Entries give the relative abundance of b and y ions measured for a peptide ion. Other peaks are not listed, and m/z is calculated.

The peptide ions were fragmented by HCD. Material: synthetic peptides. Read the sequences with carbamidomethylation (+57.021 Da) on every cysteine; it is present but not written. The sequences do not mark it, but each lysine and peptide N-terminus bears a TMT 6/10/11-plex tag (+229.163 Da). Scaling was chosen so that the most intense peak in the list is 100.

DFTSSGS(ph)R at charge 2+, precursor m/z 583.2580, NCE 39
```
175.12|100 (y1)
345.20|41 (b1)
492.27|17 (b2)
593.31|19 (b3)
680.35|22 (b4)
767.38|13 (b5)
824.40|5 (b6)
```

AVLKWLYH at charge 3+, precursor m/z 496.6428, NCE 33
```
156.08|80 (y1)
301.21|2 (b1)
319.14|22 (y2)
400.28|3 (b2)
432.22|2 (y3)
435.81|39 (b4²⁺)
513.36|2 (b3)
528.85|56 (b5²⁺)
585.39|100 (b6²⁺)
666.93|63 (b7²⁺)
```

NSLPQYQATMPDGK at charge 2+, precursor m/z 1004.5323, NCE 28
```
344.21|10 (b1)
376.28|13 (y1)
431.25|28 (b2)
433.30|88 (y2)
544.33|100 (b3)
645.38|70 (y4)
732.87|10 (y11²⁺)
769.44|12 (b5)
776.42|16 (y5)
789.41|3 (y12²⁺)
877.47|15 (y6)
932.50|14 (b6)
948.50|21 (y7)
1060.56|13 (b7)
1076.56|8 (y8)
1131.60|9 (b8)
1232.65|9 (b9)
1239.62|8 (y9)
1363.69|10 (b10)
1464.74|25 (y11)
1575.77|9 (b12)
1577.82|3 (y12)
```